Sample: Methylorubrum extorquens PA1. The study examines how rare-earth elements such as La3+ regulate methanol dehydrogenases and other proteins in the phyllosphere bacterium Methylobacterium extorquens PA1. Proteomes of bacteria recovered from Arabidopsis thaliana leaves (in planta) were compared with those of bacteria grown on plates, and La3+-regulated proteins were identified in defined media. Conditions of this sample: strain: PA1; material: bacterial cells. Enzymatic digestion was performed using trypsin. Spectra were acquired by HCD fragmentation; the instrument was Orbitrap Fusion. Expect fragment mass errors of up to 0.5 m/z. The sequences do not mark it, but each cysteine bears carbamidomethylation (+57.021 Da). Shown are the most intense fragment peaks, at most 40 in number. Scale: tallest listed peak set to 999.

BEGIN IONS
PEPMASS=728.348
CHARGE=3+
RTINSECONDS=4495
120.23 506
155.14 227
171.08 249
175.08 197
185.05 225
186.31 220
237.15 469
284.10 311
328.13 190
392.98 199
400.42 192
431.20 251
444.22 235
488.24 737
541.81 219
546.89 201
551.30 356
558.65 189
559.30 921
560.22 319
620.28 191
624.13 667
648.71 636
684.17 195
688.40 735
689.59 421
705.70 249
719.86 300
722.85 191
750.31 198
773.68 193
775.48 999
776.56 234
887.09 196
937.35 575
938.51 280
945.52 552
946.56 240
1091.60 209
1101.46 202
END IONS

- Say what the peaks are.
  y1 = 175.08, y5 = 431.20, y6 = 488.24, y7 = 559.30, y8 = 688.40, y9 = 775.48, y11 = 945.52, y12(2+) = 546.89, y14(2+) = 624.13, b2 = 237.15, b8 = 937.35, b10 = 1091.60, b11(2+) = 620.28, b12(2+) = 648.71, immonium F = 120.23, y7 13C = 560.22, y8 13C = 689.59, y9 13C = 776.56, b8 13C = 938.51, y11 13C = 946.56

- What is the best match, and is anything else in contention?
  * VHYAGFFDPGFGLSEAGGAGAR	99%

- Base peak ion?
  The ion y9 gives the peak at m/z 775.48; it corresponds to the last 9 residues (SEAGGAGAR), charge 1+.

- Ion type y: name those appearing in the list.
  y1, y5, y6, y7, y8, y9, y11, y12 and y14.

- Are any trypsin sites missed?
  Zero missed sites.

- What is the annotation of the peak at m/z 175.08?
  m/z 175.08 represents y1, namely the last residue (R), charge 1+.